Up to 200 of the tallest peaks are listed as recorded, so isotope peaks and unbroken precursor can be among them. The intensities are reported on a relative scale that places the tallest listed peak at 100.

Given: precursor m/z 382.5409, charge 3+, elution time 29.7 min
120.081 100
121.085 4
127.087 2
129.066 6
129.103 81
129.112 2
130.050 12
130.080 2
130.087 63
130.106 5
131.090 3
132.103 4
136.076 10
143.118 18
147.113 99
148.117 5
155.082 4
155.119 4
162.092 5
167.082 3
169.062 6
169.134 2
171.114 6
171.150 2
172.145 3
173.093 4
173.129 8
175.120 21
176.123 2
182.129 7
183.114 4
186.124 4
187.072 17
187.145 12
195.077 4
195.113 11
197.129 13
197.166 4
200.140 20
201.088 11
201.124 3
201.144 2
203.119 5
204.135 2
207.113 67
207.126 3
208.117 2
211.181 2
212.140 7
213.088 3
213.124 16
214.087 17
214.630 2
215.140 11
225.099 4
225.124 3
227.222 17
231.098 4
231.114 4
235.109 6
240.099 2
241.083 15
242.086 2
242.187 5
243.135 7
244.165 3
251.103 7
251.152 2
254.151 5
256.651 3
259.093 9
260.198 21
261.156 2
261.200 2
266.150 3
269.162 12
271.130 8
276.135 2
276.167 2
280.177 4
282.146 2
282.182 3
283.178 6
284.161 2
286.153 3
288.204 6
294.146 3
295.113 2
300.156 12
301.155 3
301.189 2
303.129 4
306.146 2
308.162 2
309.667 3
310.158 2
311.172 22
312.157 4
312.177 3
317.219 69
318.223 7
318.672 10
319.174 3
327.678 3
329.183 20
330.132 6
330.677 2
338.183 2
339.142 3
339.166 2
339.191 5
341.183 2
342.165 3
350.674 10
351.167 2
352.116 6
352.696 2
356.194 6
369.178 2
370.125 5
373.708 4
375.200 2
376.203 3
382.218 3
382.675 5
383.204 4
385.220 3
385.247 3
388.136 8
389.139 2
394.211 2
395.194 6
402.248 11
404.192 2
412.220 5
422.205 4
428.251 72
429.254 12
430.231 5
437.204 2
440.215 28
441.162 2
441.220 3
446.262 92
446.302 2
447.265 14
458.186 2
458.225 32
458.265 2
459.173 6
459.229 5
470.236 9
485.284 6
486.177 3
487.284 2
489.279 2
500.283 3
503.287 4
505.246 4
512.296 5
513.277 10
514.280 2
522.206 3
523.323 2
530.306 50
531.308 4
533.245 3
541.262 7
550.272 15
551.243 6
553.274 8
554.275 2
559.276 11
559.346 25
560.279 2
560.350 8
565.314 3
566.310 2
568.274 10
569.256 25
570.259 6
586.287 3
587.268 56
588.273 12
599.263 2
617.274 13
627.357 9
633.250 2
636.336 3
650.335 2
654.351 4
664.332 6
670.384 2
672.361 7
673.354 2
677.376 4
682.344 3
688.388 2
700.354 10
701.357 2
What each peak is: 147.113: y1 +K; 260.198: y2 +L; 317.219: y3 +G; 446.262: y4 +E; 559.346: y5 +I; 280.177: y5 2+; 688.388: y6 +E; 200.140: b2 +KA; 329.183: b3 +E; 458.225: b4 +E; 587.268: b5 +E; 700.354: b6 +I; 129.103: y1-H2O; 130.087: y1-NH3; 242.187: y2-H2O; 428.251: y4-H2O; 214.630: y4-H2O 2+; 670.384: y6-H2O; 182.129: b2-H2O; 183.114: b2-NH3; 311.172: b3-H2O; 312.157: b3-NH3; 440.215: b4-H2O; 569.256: b5-H2O; 682.344: b6-H2O; 342.165: b6-NH3 2+; 172.145: a2; 301.189: a3; 430.231: a4; 559.276: a5; 672.361: a6; 143.118: int(GL-CO); 169.062: int(EG-H2O); 171.114: int(GL); 173.093: int(AE-CO); 187.072: int(EG); 201.088: int(AE); 215.140: int(EI-CO); 225.124: int(EI-H2O); 231.098: int(EE-CO); 241.083: int(EE-H2O); 243.135: int(EI); 259.093: int(EE); 282.146: int(IEG-H2O); 300.156: int(IEG); 330.132: int(AEE); 370.125: int(EEE-H2O); 388.136: int(EEE); 459.173: int(AEEE); 131.090: y1-NH3 isotope; 148.117: y1 isotope; 201.144: b2 isotope; 242.086: int(EE-H2O) isotope; 261.200: y2 isotope; 312.177: b3-H2O isotope; 318.223: y3 isotope; 389.139: int(EEE) isotope; 429.254: y4-H2O isotope; 441.220: b4-H2O isotope; 447.265: y4 isotope; 459.229: b4 isotope; 560.279: a5 isotope; 560.350: y5 isotope; 570.259: b5-H2O isotope; 588.273: b5 isotope; 701.357: b6 isotope
Peptide call: KAEEEIEGLK, confident, 99%
Mods: none
Molecular formula: C49H84N12O19
Precursor mass error: +2.9 ppm
Intensity explained: 55%
Species: Danio rerio
Measured neutral mass: 1144.601 Da
Residues the ladder does not order: K1-A2

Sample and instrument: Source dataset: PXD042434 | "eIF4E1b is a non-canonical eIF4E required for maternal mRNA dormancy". organism=Danio rerio. Digestion enzyme: trypsin. Peptide fragmentation: HCD.